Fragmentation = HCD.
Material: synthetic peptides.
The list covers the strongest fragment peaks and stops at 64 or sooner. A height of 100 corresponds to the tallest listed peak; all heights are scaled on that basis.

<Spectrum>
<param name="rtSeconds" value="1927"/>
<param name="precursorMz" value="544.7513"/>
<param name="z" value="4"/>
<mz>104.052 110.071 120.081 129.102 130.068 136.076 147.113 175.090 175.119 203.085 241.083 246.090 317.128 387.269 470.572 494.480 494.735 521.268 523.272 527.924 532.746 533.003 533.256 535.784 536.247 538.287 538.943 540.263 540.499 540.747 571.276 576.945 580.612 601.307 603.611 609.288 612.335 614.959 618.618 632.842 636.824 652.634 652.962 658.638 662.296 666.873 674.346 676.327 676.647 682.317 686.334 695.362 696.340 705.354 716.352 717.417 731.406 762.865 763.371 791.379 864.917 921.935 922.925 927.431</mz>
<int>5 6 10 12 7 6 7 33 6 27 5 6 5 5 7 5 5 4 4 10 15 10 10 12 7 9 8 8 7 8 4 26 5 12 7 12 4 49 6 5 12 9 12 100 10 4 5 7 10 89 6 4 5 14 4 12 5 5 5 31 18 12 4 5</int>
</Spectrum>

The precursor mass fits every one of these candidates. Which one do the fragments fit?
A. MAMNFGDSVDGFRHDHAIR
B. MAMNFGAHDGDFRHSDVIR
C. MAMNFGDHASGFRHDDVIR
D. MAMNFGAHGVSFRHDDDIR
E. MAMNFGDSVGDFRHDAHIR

Candidate C.

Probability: 0.99
Matched peaks: 175.119 y(1), 387.269 y(3), 601.307 y(10)^2+, 636.824 y(11)^2+, 705.354 y(12)^2+, 470.572 y(12)^3+, 762.865 y(13)^2+, 791.379 y(14)^2+, 527.924 y(14)^3+, 864.917 y(15)^2+, 576.945 y(15)^3+, 921.935 y(16)^2+, 614.959 y(16)^3+, 658.638 y(17)^3+, 682.317 y(18)^3+, 203.085 b(2), 175.090 a(2), 246.090 internal-MN, 317.128 internal-AMN, 104.052 immonium M, 110.071 immonium H, 120.081 immonium F, 763.371 y(13)^2+ M+1